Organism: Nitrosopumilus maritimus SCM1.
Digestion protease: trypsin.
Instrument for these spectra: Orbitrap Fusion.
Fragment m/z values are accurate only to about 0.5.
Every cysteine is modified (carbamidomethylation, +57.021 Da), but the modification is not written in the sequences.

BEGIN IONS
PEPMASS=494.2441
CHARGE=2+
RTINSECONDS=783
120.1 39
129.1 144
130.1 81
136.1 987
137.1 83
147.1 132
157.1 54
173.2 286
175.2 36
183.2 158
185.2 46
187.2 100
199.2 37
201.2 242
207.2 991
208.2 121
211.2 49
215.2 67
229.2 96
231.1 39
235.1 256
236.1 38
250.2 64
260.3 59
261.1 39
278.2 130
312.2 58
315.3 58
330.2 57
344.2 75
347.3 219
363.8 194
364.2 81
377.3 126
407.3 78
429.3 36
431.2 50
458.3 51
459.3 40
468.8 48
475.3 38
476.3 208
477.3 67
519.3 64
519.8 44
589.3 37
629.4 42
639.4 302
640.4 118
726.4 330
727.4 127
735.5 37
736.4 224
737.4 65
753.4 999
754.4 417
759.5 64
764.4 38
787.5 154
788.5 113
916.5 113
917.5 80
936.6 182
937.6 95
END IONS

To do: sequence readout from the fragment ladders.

The neutral mass is 986.474 Da for the 2+ precursor at m/z 494.2441.

The y-ion series, read from the C-terminus, with a start of 19.018 (water plus a proton):
y1 147.1: +128.1 = K/Q
y2 260.3: +113.2 = L/I
y3 347.3: +87.0 = S
y4 476.3: +129.0 = E
y5 639.4: +163.1 = Y
y6 753.4: +114.0 = N
y7 916.5: +163.1 = Y
Gap between the last y ion and the whole peptide (MH+): 71.0 = A

The peptide assignment is AYNYESLK, for which the calculated mass is 986.471 Da. The mass differences alone cannot distinguish L from I or K from Q.

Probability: 99%
Identified fragments: 129.1 y1-18 | 136.1 imm(Y) | 147.1 y1 | 207.2 a2 | 235.1 b2 | 260.3 y2 | 330.2 y3-17 | 347.3 y3 | 377.3 y6^2 | 458.3 y4-18 | 476.3 y4 | 477.3 y4+i | 639.4 y5 | 640.4 y5+i | 735.5 y6-18 | 736.4 y6-17 | 737.4 y6-17+i | 753.4 y6 | 754.4 y6+i | 916.5 y7 | 917.5 y7+i